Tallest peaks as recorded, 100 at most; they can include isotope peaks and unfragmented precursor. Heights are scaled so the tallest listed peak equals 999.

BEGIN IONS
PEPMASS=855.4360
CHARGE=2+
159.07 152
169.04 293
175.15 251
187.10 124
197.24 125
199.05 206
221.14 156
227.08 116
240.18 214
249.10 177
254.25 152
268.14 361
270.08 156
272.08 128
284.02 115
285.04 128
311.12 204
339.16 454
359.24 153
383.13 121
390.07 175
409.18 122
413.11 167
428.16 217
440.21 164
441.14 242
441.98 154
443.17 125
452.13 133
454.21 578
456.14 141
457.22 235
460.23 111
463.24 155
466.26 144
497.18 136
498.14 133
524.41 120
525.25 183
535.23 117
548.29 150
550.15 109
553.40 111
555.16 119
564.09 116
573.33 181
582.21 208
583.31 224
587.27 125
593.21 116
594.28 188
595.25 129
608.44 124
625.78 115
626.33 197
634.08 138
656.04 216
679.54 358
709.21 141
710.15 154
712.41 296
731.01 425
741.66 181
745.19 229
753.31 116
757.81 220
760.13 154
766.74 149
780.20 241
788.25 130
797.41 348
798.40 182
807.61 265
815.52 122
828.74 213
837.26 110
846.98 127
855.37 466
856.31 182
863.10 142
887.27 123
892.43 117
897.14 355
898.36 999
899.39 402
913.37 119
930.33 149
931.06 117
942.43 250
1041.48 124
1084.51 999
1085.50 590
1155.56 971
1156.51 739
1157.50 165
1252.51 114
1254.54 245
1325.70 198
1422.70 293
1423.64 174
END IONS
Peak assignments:
* 175.15 = y1
* 383.13 = y3
* 454.21 = y4
* 583.31 = y5
* 797.41 = y7
* 898.36 = y8
* 1084.51 = y9
* 1155.56 = y10
* 1254.54 = y11
* 1325.70 = y12
* 1422.70 = y13
* 456.14 = b5
* 555.16 = b6
* 626.33 = b7
* 913.37 = b9
* 199.05 = b2-H2O
* 270.08 = b3-H2O
* 428.16 = a5
* 159.07 = immonium W
* 798.40 = y7 isotope
* 899.39 = y8 isotope
* 1085.50 = y9 isotope
* 1156.51 = y10 isotope
* 1423.64 = y13 isotope
Best match: DTAPAVAWTTIEAAHR
Chance of being right: 99%
Mods: none; Elemental formula: C75H116N22O24; Matched intensity: 39%; Cleavages seen: 11 of 15; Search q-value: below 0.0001; From protein: Mannose-1-phosphate guanylyltransferase (GDP) (Tery_1856, Q114G2); Measured neutral mass: 1708.857 Da; Order taken from the database: D1-A3, T10-I11, A14-H15

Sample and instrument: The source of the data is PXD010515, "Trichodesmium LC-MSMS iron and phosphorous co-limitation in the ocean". Sample organism: Trichodesmium erythraeum IMS101. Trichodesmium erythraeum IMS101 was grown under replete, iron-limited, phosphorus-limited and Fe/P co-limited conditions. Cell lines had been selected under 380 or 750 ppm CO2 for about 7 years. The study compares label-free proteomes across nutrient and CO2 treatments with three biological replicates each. Protease for the digest: trypsin. Acquisition was done on Orbitrap Fusion. The fragment scans are low resolution (about ±0.5 m/z).